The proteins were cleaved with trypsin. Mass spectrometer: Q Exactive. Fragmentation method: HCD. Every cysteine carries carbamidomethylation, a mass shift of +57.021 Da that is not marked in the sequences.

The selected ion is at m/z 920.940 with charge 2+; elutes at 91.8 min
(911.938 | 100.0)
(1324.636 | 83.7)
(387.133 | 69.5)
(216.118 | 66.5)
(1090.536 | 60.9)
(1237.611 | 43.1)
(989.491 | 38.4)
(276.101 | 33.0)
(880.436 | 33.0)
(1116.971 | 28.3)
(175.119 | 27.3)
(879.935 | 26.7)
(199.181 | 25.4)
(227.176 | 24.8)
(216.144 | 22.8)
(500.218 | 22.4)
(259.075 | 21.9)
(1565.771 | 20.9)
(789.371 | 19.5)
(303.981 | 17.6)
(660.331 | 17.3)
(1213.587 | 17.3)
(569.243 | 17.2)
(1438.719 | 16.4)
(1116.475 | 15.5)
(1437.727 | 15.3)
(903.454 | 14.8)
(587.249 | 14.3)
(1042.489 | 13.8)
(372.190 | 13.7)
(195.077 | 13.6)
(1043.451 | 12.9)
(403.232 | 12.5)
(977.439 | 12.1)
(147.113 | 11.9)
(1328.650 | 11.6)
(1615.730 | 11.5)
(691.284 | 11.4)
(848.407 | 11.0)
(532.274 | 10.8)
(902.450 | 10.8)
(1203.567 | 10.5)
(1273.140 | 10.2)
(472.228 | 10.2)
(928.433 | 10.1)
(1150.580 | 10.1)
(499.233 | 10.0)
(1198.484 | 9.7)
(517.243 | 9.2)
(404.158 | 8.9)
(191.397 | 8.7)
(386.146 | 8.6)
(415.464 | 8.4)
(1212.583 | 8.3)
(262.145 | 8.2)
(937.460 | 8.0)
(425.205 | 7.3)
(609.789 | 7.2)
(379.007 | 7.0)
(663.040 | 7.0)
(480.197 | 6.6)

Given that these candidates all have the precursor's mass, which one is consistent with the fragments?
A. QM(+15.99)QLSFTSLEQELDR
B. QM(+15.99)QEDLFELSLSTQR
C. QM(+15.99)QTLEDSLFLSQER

QM(+15.99)QLSFTSLEQELDR, option A.

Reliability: 0.99
Explained peaks: 175.119 (y1); 259.075 (b2-NH3); 276.101 (b2); 386.146 (b3-H2O); 387.133 (b3-NH3); 403.232 (y3); 404.158 (b3); 499.233 (b4-H2O); 500.218 (b4-NH3); 517.243 (b4); 532.274 (y4); 587.249 (b5-NH3); 660.331 (y5); 789.371 (y6); 848.407 (y14-NH3++); 902.450 (y7); 911.938 (p-H2O++); 989.491 (y8); 1090.536 (y9); 1237.611 (y10); 1324.636 (y11); 1437.727 (y12); 1438.719 (y12 13C); 1565.771 (y13)